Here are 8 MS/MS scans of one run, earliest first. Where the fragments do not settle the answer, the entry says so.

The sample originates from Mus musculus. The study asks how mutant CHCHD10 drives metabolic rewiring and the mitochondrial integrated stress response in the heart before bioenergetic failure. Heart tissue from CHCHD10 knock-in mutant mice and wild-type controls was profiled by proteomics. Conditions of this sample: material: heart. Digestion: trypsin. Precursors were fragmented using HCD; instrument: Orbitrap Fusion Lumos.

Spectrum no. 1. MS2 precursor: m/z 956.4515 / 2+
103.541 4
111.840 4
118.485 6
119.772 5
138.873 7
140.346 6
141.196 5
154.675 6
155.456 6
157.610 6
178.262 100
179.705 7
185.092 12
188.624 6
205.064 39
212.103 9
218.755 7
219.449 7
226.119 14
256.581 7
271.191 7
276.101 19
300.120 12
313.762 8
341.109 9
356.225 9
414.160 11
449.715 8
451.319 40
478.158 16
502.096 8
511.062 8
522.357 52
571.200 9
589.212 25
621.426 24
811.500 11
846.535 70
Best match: M[+15.9949]GASDPSDSSDPQVAK[+304.2071]
Conf.: 0.90
PTMs: oxidation on M1 and a TMTpro tag on K16; Source protein: Titin (Ttn, A2ASS6); Observed mass: 1910.888 Da; Residues the ladder does not order: M1-G2, S4-D5, P6-D11, P12-Q13
Marked peaks: 185.092 (internal-PS); 205.064 (b2); 212.103 (b3-CH4SO); 226.119 (internal-PQ); 276.101 (b3); 300.120 (internal-SDP); 414.160 (b5-CH4SO); 451.319 (y1); 478.158 (b5); 522.357 (y2); 589.212 (internal-PSDSSD); 621.426 (y3); 846.535 (y5)

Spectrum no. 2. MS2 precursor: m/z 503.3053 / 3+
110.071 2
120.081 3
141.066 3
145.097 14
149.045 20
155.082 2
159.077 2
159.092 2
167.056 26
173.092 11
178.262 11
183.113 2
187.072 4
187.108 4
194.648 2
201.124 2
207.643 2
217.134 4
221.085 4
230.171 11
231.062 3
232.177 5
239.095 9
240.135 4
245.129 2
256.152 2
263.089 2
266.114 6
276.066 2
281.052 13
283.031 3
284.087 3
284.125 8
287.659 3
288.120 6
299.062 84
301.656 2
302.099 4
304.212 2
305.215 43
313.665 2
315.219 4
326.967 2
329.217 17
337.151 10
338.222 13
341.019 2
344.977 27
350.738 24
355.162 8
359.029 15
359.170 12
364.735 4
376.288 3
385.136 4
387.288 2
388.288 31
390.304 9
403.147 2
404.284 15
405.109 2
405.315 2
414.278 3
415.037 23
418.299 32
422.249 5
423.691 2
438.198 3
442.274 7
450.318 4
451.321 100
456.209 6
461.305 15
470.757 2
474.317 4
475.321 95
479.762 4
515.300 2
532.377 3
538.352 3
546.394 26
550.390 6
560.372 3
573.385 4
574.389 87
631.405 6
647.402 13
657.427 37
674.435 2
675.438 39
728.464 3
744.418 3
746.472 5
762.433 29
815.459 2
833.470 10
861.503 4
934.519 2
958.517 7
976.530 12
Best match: [+304.2071]-LGVTADD[-18.0106]VK[+304.2071]
Conf.: 0.90
PTMs: a TMTpro tag on the N-terminus, dehydration on D7 and a TMTpro tag on K9; Source protein: Malate dehydrogenase, cytoplasmic (Mdh1, P14152); Observed mass: 1506.894 Da; Residues the ladder does not order: none
Marked peaks: 145.097 (internal-TA-CO); 155.082 (internal-TA-H2O); 159.077 (internal-AD-CO); 173.092 (internal-TA); 183.113 (internal-VT-H2O); 187.072 (internal-AD); 201.124 (internal-VT); 284.087 (internal-ADD[-18.0106]); 288.120 (internal-TAD); 305.215 (tag ion); 385.136 (internal-TADD[-18.0106]); 390.304 (a1); 418.299 (b1); 451.321 (y1); 475.321 (b2); 532.377 (y2-H2O); 546.394 (a3); 550.390 (y2); 574.389 (b3); 647.402 (y3); 657.427 (b4-H2O); 675.438 (b4); 728.464 (b5-H2O); 744.418 (y4-H2O); 746.472 (b5); 762.433 (y4); 815.459 (y5-H2O); 833.470 (y5); 861.503 (b6); 934.519 (y6); 958.517 (b7)

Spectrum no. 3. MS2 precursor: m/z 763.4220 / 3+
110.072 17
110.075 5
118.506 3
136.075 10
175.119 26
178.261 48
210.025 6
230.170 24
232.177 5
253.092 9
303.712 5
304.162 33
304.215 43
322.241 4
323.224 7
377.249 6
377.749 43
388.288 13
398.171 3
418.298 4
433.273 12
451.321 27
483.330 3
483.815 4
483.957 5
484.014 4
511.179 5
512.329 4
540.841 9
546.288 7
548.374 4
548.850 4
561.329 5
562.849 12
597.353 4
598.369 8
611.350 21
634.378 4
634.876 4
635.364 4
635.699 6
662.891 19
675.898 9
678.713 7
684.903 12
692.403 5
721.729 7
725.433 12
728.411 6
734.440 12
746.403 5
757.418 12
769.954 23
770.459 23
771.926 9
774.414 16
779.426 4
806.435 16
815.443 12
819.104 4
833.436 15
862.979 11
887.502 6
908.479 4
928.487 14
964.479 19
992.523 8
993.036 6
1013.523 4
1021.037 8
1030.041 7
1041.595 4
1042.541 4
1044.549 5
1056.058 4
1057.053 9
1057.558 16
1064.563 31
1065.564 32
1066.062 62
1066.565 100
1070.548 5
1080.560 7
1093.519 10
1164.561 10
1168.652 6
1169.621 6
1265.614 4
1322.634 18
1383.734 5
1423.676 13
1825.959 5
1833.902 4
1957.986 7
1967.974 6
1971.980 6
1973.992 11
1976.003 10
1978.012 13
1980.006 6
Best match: [+304.2071]-QK[+304.2071]TGTAEMSSILEER
Conf.: 0.99
PTMs: a TMTpro tag on the N-terminus and a TMTpro tag on K2; Source protein: ATP synthase F(1) complex subunit alpha, mitochondrial (Atp5f1a, Q03265); Observed mass: 2287.244 Da; Residues the ladder does not order: L12-E13
Marked peaks: 175.119 (y1); 304.162 (y2); 433.273 (b1); 483.815 (b3^2+); 512.329 (b4^2+); 546.288 (y4); 562.849 (b5^2+); 598.369 (b6^2+); 662.891 (b7^2+); 728.411 (b8^2+); 746.403 (y6); 757.418 (p-H2O^3+); 771.926 (b9^2+); 806.435 (b10-H2O^2+); 815.443 (b10^2+); 833.436 (y7); 862.979 (b11-H2O^2+); 928.487 (y14^2+); 964.479 (y8); 1093.519 (y9); 1164.561 (y10); 1265.614 (y11); 1322.634 (y12); 1423.676 (y13)

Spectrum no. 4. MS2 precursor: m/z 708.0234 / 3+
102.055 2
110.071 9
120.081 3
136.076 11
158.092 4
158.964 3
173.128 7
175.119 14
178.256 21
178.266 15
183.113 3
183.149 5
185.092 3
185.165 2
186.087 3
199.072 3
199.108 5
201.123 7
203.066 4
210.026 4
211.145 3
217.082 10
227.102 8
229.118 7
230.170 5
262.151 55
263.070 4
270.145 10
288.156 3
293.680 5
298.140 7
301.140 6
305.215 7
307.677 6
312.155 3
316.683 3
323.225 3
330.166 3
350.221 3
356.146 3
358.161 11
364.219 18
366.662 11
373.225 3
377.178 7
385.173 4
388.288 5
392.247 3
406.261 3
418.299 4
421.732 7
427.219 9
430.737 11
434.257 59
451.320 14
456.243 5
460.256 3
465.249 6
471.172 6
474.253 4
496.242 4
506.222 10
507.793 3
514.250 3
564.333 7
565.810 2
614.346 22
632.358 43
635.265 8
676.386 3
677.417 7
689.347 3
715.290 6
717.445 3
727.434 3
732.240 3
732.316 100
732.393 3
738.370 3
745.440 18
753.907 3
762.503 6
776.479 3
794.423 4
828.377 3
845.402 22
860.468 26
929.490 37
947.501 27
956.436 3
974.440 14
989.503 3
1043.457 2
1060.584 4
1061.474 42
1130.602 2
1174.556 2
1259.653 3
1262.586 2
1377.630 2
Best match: [+304.2071]-EPTLDSISELPEEDSR as its M+1 isotope
Conf.: 0.99
PTMs: a TMTpro tag on the N-terminus; Source protein: Obscurin (Obscn, A2AAJ9); Observed mass: 2121.048 Da (M+1 peak); Residues the ladder does not order: P2-T3
Marked peaks: 102.055 (imm(E)); 158.092 (y1-NH3); 173.128 (internal-SI-CO); 175.119 (y1); 183.113 (internal-SI-H2O); 183.149 (internal-LP-CO); 199.072 (internal-SE-H2O); 199.108 (internal-PT); 201.123 (internal-SI); 203.066 (internal-DS); 211.145 (internal-LP); 217.082 (internal-SE); 227.102 (internal-PE); 229.118 (internal-LD); 262.151 (y2); 270.145 (internal-SIS-H2O); 288.156 (internal-SIS); 305.215 (tag ion); 312.155 (internal-TLD-H2O); 330.166 (internal-TLD); 356.146 (internal-PEE); 366.662 (y6^2+); 377.178 (y3); 406.261 (a1); 427.219 (internal-PTLD); 434.257 (b1); 471.172 (internal-PEED); 506.222 (y4); 514.250 (internal-PTLDS); 614.346 (b3-H2O); 632.358 (b3); 635.265 (y5); 715.290 (y6-NH3); 717.445 (a4); 727.434 (b4-H2O); 732.316 (y6); 745.440 (b4); 828.377 (y7-NH3); 845.402 (y7); 860.468 (b5); 929.490 (b6-H2O); 947.501 (b6); 956.436 (y8-H2O); 974.440 (y8); 1043.457 (y9-H2O); 1060.584 (b7); 1061.474 (y9); 1174.556 (y10)

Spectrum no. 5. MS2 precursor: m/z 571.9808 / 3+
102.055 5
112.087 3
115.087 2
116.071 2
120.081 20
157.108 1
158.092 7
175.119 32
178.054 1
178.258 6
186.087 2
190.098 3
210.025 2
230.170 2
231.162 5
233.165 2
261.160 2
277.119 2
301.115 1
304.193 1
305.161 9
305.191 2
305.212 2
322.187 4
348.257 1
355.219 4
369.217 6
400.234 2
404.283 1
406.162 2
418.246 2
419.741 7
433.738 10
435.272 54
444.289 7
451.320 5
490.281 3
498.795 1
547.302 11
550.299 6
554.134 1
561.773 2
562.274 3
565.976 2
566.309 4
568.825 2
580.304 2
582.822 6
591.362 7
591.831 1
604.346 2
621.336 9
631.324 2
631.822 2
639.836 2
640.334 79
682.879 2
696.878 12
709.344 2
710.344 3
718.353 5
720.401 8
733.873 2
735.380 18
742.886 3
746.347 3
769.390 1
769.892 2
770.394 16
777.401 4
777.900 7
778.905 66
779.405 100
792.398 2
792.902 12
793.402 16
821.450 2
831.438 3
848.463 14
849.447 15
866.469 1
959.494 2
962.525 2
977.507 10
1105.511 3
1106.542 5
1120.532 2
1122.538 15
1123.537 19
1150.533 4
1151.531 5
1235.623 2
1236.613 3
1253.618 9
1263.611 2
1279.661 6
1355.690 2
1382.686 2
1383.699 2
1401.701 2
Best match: [+304.2071]-RFEELNADLFR
Conf.: 0.99
PTMs: a TMTpro tag on the N-terminus; Observed mass: 1712.921 Da; Residues the ladder does not order: none
Marked peaks: 102.055 (imm(E)); 112.087 (imm(R-NH3)); 120.081 (imm(F)); 157.108 (y1-H2O); 158.092 (y1-NH3); 175.119 (y1); 186.087 (internal-NA); 231.162 (b1^2+); 233.165 (internal-LF-CO); 261.160 (internal-LF); 277.119 (internal-FE); 301.115 (internal-NAD); 305.161 (y2-NH3); 322.187 (y2); 369.217 (b3^2+); 406.162 (internal-FEE); 418.246 (y3-NH3); 433.738 (b4^2+); 435.272 (y3); 490.281 (b5^2+); 547.302 (b6^2+); 550.299 (y4); 565.976 (p-H2O^3+); 566.309 (p-NH3^3+); 582.822 (b7^2+); 591.362 (b2-NH3); 621.336 (y5); 631.324 (b8-H2O^2+); 631.822 (b8-NH3^2+); 640.334 (b8^2+); 696.878 (b9^2+); 718.353 (y6-NH3); 720.401 (b3-NH3); 735.380 (y6); 831.438 (y7-NH3); 848.463 (y7); 849.447 (b4-NH3); 866.469 (b4); 959.494 (y8-H2O); 962.525 (b5-NH3); 977.507 (y8); 1106.542 (y9); 1253.618 (y10); 1279.661 (b8)

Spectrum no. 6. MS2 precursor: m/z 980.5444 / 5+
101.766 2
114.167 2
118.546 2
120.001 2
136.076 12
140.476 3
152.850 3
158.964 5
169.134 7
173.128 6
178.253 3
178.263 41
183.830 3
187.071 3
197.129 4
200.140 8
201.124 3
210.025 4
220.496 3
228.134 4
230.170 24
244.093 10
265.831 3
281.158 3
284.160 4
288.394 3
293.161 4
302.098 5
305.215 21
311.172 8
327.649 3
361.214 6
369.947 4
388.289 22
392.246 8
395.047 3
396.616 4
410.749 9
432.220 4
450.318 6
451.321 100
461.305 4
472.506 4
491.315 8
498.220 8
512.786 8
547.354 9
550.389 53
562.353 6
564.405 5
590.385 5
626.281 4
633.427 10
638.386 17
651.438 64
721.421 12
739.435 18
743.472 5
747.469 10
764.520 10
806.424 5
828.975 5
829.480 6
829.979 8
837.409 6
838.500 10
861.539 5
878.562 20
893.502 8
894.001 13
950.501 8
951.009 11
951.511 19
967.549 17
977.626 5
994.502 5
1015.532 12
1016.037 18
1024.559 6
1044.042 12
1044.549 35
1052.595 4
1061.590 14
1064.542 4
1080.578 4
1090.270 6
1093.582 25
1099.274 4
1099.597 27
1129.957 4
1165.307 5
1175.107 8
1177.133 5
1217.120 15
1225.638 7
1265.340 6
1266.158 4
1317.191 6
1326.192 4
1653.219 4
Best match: [+304.2071]-SVFTVEGAEK[+304.2071]EDEGVYTVTVK[+304.2071]NPVGEDQVNLTVK[+304.2071] as its M+1 isotope
Conf.: 0.90
Other candidates: [+304.2071]-SVFTVEGAEK[+304.2071]EDEGVYTVTVK[+304.2071]N[+0.9840]PVGEDQVNLTVK[+304.2071] (0.05)
Deamidation and a 13C precursor both add about 1 Da.
PTMs: a TMTpro tag on the N-terminus, a TMTpro tag on K10, a TMTpro tag on K21 and a TMTpro tag on K34; Source protein: Myosin-binding protein C, cardiac-type (Mybpc3, O70468); Observed mass: 4897.686 Da (M+1 peak); Residues the ladder does not order: A8-K10, V18-N22, P23-Q28
Marked peaks for the leading candidate: 136.076 (imm(Y)); 169.134 (internal-PV-CO); 173.128 (internal-TV-CO); 187.071 (internal-EG); 197.129 (internal-PV); 200.140 (internal-QV-CO); 201.124 (internal-TV); 228.134 (internal-QV); 244.093 (internal-DQ); 302.098 (internal-DEG); 305.215 (tag ion); 311.172 (internal-NPV); 392.246 (b1); 451.321 (y1); 491.315 (b2); 498.220 (internal-PVGED); 547.354 (internal-K[+304.2071]N); 550.389 (y2); 562.353 (internal-EK[+304.2071]); 626.281 (internal-PVGEDQ); 633.427 (y3-H2O); 638.386 (b3); 651.438 (y3); 721.421 (b4-H2O); 739.435 (b4); 743.472 (internal-VK[+304.2071]NP); 747.469 (internal-TVK[+304.2071]N); 764.520 (y4); 806.424 (internal-EK[+304.2071]ED); 828.975 (b10^2+); 829.480 (b10^2+ isotope); 829.979 (b10^2+ 2nd isotope); 838.500 (b5); 861.539 (y5-NH3); 878.562 (y5); 893.502 (b11^2+); 894.001 (b11^2+ isotope); 951.009 (b12^2+); 951.511 (b12^2+ isotope); 967.549 (b6); 977.626 (y6); 1015.532 (b13^2+); 1016.037 (b13^2+ isotope); 1024.559 (b7); 1044.042 (b14^2+); 1044.549 (b14^2+ isotope); 1093.582 (b15^2+); 1099.274 (b22^3+); 1175.107 (b16^2+); 1217.120 (b17-NH3^2+); 1225.638 (b17^2+); 1266.158 (b18-H2O^2+); 1317.191 (b19-NH3^2+)

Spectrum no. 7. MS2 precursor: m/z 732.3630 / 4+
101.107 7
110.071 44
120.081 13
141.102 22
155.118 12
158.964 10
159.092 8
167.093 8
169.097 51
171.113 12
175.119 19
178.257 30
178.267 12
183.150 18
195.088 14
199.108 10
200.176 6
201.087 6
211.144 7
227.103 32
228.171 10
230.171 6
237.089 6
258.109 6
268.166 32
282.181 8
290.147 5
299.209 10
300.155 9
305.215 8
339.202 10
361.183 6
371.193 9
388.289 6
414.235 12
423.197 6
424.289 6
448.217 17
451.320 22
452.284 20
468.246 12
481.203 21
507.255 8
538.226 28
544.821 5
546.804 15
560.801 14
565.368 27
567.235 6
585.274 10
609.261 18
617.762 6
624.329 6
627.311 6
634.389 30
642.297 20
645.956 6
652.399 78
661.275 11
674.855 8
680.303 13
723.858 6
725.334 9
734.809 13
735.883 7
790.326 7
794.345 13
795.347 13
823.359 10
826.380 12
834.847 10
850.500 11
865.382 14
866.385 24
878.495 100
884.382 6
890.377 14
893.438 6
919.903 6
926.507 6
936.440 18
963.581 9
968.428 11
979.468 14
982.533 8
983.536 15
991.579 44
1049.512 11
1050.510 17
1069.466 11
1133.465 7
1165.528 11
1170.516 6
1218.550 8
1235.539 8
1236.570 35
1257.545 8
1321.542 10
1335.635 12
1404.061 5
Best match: [+304.2071]-FLSPELPAVAEFSTNETM[+15.9949]GHSADR
Conf.: 0.99
PTMs: a TMTpro tag on the N-terminus and oxidation on M18; Source protein: Trifunctional enzyme subunit beta, mitochondrial (Hadhb, Q99JY0); Observed mass: 2925.423 Da; Residues the ladder does not order: P4-E5, A10-E11, N15-E16, T17-M18
Marked peaks: 110.071 (imm(H)); 120.081 (imm(F)); 175.119 (y1); 268.166 (internal-PAV); 282.181 (internal-LPA); 290.147 (y2); 300.155 (internal-VAE); 305.215 (tag ion); 339.202 (internal-PAVA); 361.183 (y3); 371.193 (internal-AVAE); 424.289 (a1); 448.217 (y4); 452.284 (b1); 468.246 (internal-PAVAE); 565.368 (b2); 567.235 (y10^2+); 585.274 (y5); 617.762 (y11^2+); 634.389 (b3-H2O); 642.297 (y6); 645.956 (y18^3+); 652.399 (b3); 661.275 (y12^2+); 725.334 (y7-CH4SO); 734.809 (y13^2+); 790.326 (y14-H2O^2+); 826.380 (y8-CH4SO); 834.847 (y15^2+); 850.500 (a5); 878.495 (b5); 884.382 (y16^2+); 890.377 (y8); 919.903 (y17^2+); 963.581 (a6); 968.428 (y18^2+); 991.579 (b6); 1069.466 (y10-CH4SO); 1133.465 (y10); 1170.516 (y11-CH4SO); 1257.545 (y12-CH4SO); 1321.542 (y12)

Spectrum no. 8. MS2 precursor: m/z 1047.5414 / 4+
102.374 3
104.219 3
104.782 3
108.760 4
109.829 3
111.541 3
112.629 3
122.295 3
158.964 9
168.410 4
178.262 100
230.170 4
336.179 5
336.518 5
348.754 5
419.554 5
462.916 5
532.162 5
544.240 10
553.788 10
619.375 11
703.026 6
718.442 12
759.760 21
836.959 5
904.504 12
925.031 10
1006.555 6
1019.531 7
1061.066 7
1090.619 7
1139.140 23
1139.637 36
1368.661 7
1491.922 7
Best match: [+304.2071]-ISNVGEDSC[+57.0215]TVQWEPPAYDGGQPVLGYILERK[+304.2071] as its M+1 isotope
Conf.: 0.80
Other candidates: [+304.2071]-ISNVGEDSC[+57.0215]TVQ[+0.9840]WEPPAYDGGQPVLGYILERK[+304.2071] (0.05)
Deamidation and a 13C precursor both add about 1 Da.
Source protein: Myosin-binding protein C, cardiac-type (Mybpc3, O70468); Observed mass: 4186.136 Da (M+1 peak)
Marked peaks for the leading candidate: 544.240 (internal-PPAYD); 619.375 (b3); 718.442 (b4); 759.760 (y18^3+); 904.504 (b6); 925.031 (y14^2+); 1006.555 (y15^2+); 1019.531 (b7); 1090.619 (y17^2+); 1139.140 (y18^2+); 1139.637 (y18^2+ isotope); 1491.922 (y10)